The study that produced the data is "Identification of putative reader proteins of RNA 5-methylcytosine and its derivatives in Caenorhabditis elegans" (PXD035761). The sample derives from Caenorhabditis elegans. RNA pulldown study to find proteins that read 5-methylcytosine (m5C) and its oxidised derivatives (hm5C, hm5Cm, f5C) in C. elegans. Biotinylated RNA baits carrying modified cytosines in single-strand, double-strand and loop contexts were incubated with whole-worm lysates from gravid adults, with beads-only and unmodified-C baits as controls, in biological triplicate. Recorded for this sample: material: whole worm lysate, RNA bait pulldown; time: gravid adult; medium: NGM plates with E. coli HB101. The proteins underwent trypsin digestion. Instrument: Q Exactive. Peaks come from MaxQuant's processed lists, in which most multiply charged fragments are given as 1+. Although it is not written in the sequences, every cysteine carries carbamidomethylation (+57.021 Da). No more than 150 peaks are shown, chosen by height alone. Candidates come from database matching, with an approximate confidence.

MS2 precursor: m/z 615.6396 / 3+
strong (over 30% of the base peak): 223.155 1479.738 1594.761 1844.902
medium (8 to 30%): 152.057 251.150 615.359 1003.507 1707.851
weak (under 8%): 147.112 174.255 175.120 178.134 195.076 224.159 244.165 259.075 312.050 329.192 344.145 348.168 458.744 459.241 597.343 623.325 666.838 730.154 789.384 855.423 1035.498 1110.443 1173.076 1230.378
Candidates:
1. HIDFSLQ[Deamidated]SPYGGGRPGR - 95%
Mods: deamidation on Q7
Elemental formula: C81H121N25O25
Precursor error: +0.2 ppm
Share of listed intensity explained: 84%
Cleavages seen: 9 of 16
Source protein: Small ribosomal subunit protein uS4 (rps-9, Q20228)
Position in protein: 155-171
Species: Caenorhabditis elegans
Residues the ladder does not order: L6-Q7, P9-R14, P15-G16
Fragment ions: 175.120 is y(1), 223.155 is a(2), 224.159 is a(2) iso1, 251.150 is b(2), 329.192 is y(3), 348.168 is b(3)-H2O, 458.744 is y(9)++, 623.325 is y(12)++, 666.838 is y(13)++, 789.384 is y(15)-NH3++, 1003.507 is y(10), 1479.738 is y(14), 1594.761 is y(15), 1707.851 is y(16), 1844.902 is precursor